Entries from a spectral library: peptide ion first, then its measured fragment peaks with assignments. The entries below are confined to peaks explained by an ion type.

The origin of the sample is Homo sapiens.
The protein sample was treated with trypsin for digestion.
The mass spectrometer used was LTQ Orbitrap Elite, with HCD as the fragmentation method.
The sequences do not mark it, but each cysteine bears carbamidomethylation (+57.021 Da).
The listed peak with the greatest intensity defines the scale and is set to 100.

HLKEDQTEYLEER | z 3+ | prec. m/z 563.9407
101.071[9%] imm. Q
102.055[22%] imm. E
110.071[53%] imm. H
136.076[37%] imm. Y
158.093[6%] y1-NH3
175.119[25%] y1
203.102[9%] TE-CO internal
213.088[5%] TE-H2O internal
223.156[26%] a2
231.097[7%] TE internal
251.151[34%] b2
304.161[32%] y2
312.161[13%] b5++
367.678[6%] b6-NH3++
415.196[5%] y3-H2O
417.709[12%] b7-H2O++
418.202[11%] b7-NH3++
426.714[7%] b7++
433.205[42%] y3
482.230[5%] b8-H2O++
490.279[8%] b4-H2O
491.235[5%] b8++
508.286[7%] b4
546.289[72%] y4
557.938[5%] p-H2O+++
558.268[9%] p-NH3+++
605.302[5%] b5-H2O
623.316[14%] b5
709.353[100%] y5
734.355[7%] b6-NH3
751.370[9%] b6
820.384[14%] y6-H2O
834.410[6%] b7-H2O
838.394[55%] y6
939.443[31%] y7
964.441[4%] b8-NH3
981.474[7%] b8
1050.478[7%] y8-NH3
1067.504[5%] y8
Confidence: 0.99